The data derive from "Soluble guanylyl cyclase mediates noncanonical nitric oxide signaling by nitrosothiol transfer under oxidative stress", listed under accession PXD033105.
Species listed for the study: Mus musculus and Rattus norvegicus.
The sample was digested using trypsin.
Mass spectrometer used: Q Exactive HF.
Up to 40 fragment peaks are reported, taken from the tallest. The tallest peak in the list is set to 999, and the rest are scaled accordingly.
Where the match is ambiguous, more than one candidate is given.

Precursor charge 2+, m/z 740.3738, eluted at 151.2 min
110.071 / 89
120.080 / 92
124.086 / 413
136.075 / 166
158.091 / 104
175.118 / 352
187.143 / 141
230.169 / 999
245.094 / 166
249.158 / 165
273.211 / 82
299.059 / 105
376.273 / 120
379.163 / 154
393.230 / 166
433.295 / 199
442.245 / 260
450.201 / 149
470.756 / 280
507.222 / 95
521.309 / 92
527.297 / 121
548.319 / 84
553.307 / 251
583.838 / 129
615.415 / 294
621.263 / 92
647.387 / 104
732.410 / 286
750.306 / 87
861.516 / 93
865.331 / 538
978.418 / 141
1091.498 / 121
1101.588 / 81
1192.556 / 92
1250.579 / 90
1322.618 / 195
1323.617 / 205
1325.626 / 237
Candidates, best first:
- (+229.16)-C(+45.99)AGNEDIITLR, very high, 99%
Modifications: a TMT 6/10/11-plex tag on the N-terminus and methylthio (MMTS) blocking on C1
Elemental formula: C58[13C]4H107N16[15N]O20S2
Theoretical neutral mass: 1478.7424 Da
Precursor mass error: -6.3 ppm
Measured neutral mass: 1478.733 Da
Residues whose order the peaks leave open: none
Fragment annotation: y1 = 175.118, y5 = 615.415, y10 = 1101.588, b1 = 379.163, b2 = 450.201, b3 = 507.222, b4 = 621.263, b5 = 750.306, b6 = 865.331, b7 = 978.418, b8 = 1091.498, b9 = 1192.556, y1-NH3 = 158.091, intact tag = 230.169